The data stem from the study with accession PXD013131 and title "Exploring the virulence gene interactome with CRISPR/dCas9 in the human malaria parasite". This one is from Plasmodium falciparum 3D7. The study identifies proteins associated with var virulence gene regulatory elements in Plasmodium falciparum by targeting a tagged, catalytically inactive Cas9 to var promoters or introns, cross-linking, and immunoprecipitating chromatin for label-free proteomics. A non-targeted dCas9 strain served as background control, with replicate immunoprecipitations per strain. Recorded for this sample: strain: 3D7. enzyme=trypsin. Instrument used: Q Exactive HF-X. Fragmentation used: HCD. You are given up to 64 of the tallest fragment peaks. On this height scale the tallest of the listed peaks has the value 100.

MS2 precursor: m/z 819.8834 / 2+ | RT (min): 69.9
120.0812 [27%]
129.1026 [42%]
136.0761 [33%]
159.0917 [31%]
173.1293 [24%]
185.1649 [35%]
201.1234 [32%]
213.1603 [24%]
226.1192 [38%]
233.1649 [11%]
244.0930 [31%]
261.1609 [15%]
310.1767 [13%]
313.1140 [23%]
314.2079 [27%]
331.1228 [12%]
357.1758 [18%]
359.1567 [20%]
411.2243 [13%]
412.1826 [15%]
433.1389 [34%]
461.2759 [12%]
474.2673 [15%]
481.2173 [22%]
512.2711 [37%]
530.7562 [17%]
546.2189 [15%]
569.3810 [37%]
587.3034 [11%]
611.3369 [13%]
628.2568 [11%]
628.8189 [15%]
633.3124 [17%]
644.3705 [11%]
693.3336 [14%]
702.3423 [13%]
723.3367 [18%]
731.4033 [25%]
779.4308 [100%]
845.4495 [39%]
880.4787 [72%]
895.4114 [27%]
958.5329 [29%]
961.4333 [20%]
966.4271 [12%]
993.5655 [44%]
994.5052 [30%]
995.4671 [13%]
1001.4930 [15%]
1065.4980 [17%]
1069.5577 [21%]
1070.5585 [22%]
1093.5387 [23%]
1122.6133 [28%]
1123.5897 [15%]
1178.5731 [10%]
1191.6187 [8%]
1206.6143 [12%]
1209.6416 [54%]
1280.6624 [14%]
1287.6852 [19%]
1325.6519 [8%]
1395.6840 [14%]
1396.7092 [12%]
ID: [Acetyl]-M[Oxidation]NELVVFDTYHGR
Chance of being right: 90%
Molecular formula: C72H107N19O23S; Explained intensity: 13%; Cleavages seen: 4 of 12; Species: Plasmodium falciparum; Observed mass: 1637.752 Da; Order not fixed by the main ion series: M1-E3, F7-D8, T9-R13
Fragment ions: {"120.0812": "imm. F", "136.0761": "imm. Y", "433.1389": "b3", "546.2189": "b4", "628.2568": "b5-NH3", "633.3124": "y5", "895.4114": "y7", "1093.5387": "y9", "1206.6143": "y10"}
Looks chimeric with: VLETHEDHVITEVLNSAVIGER (3+, m/z 820.76): b2 213.1603, y4 474.2673, y6 644.3705, y7 731.4033, y8 845.4495, y9 958.5329, b8 961.4333, y12 1287.6852